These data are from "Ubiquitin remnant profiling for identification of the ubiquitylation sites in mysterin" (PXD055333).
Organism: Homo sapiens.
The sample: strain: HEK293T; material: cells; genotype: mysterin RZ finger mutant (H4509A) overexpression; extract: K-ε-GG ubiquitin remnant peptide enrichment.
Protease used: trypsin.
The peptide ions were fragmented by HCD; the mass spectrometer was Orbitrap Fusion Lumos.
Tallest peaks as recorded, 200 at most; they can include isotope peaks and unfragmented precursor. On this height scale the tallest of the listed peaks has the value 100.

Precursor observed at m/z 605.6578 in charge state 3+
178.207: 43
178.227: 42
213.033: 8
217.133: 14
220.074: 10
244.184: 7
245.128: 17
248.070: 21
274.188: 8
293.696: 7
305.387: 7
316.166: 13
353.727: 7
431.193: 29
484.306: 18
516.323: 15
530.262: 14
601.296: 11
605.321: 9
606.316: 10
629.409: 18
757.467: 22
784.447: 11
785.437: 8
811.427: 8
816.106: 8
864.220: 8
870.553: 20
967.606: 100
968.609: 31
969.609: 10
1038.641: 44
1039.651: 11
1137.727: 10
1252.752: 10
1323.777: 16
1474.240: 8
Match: SC(+57.02)PFADVAPLQLK(+114.04)VR, firm
Modified residues: carbamidomethylation on C2 and a diglycine remnant of ubiquitin on K13
Calculated mass: 1813.9509 Da
Error: +0.4 ppm
Explained intensity: 69%
Bond coverage: 9 of 14
Observed mass: 1813.952 Da
Order taken from the database: S1-C2, P3-F4, A5-V7, V14-R15
Fragment ions: int PF-CO = 217.133 | a(2) = 220.074 | int PF = 245.128 | b(2) = 248.070 | y(2) = 274.188 | int PFA = 316.166 | int PFAD = 431.193 | y(7) 2+ = 484.306 | y(3) = 516.323 | int PFADV = 530.262 | int PFADVA = 601.296 | y(4) = 629.409 | y(5) = 757.467 | y(13) 2+ = 784.447 | y(6) = 870.553 | y(7) = 967.606 | y(7) 13C = 968.609 | y(7) 13C2 = 969.609 | y(8) = 1038.641 | y(8) 13C = 1039.651 | y(11) = 1323.777